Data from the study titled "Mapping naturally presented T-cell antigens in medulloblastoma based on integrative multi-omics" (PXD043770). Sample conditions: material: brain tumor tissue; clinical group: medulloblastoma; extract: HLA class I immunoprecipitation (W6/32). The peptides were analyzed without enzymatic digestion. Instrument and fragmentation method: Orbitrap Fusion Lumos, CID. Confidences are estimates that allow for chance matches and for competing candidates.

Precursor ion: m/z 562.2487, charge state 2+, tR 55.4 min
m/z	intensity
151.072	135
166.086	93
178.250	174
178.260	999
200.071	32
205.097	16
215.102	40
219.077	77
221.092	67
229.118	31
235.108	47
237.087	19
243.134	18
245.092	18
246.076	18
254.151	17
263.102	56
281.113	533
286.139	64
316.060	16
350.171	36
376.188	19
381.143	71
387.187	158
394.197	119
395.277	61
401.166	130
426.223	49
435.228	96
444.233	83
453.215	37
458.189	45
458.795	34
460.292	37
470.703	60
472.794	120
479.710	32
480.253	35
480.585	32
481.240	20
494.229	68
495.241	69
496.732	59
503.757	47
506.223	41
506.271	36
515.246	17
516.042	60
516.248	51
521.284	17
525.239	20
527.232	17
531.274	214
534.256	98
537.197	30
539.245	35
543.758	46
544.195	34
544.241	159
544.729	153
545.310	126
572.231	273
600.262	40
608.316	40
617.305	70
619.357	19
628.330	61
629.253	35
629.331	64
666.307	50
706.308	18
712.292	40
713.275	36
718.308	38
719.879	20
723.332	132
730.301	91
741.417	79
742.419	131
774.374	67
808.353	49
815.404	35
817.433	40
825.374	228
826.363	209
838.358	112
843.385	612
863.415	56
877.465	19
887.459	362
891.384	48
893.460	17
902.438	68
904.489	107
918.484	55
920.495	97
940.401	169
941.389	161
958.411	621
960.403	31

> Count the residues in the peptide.
A total of 11 residues.

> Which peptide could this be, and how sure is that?
VDADGNGTIDF
Reliability: almost certain

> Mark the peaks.
- y(1), 166.086
- y(2), 281.113
- y(3), 394.197
- y(4), 495.241
- y(6), 666.307
- y(7), 723.332
- y(8), 838.358
- b(2), 215.102
- b(3), 286.139
- b(4), 401.166
- b(5), 458.189
- b(6), 572.231
- b(7), 629.253
- b(8), 730.301
- b(9), 843.385
- b(10), 958.411
- y(2)-H2O, 263.102
- y(3)-H2O, 376.188
- y(5)-H2O, 534.256
- y(7)-NH3, 706.308
- y(9)-H2O, 891.384
- b(8)-H2O, 712.292
- b(8)-NH3, 713.275
- b(9)-H2O, 825.374
- b(9)-NH3, 826.363
- b(10)-H2O, 940.401
- b(10)-NH3, 941.389
- internal ID, 229.118
- internal GTID, 387.187

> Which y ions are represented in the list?
y1, y2, y3, y4, y6, y7 and y8.

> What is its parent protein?
Calmodulin-1 (CALM1, P0DP23), residues 56 to 66.

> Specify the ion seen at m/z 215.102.
Ion b(2) is the peak at m/z 215.102: the first 2 residues (VD), charge 1+.